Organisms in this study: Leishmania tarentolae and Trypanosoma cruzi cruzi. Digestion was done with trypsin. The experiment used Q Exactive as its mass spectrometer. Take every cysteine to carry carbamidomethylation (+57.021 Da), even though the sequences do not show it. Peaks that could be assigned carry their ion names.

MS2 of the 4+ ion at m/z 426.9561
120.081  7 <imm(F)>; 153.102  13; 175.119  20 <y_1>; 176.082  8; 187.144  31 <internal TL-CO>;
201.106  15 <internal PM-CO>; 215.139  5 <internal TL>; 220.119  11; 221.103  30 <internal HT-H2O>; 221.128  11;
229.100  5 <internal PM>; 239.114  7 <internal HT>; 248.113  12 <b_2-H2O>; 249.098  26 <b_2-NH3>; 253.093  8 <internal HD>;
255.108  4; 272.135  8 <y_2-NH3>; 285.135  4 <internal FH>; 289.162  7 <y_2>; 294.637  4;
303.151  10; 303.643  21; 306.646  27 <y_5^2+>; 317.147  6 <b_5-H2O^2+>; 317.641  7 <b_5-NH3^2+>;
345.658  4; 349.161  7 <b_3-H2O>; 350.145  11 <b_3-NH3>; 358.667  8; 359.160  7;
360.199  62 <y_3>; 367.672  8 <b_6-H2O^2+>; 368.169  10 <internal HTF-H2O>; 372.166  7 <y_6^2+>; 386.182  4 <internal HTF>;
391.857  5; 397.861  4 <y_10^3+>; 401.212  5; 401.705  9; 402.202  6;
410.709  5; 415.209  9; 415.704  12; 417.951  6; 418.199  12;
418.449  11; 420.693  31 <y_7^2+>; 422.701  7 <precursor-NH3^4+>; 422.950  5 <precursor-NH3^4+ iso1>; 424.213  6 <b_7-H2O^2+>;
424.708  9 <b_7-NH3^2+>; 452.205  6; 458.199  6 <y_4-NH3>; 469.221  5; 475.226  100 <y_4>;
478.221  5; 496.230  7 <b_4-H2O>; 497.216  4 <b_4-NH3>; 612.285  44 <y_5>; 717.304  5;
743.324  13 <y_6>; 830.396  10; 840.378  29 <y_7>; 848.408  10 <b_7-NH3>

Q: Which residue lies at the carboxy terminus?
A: It is arginine (R).

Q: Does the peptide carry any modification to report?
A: No, nothing to report.

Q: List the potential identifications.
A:
1. QHTFHTLPMHDANR - very strong, 99%

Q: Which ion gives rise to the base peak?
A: The peak at m/z 475.226 is y_4: the last 4 residues (DANR), charge 1+.

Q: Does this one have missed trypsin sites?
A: None present.

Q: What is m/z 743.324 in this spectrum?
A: Peak m/z 743.324 -> y_6: the last 6 residues (MHDANR), charge 1+.

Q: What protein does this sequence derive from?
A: Uncharacterized protein (LtaPh_1015100, A0A640KAA9, Leishmania tarentolae), residues 99 to 112.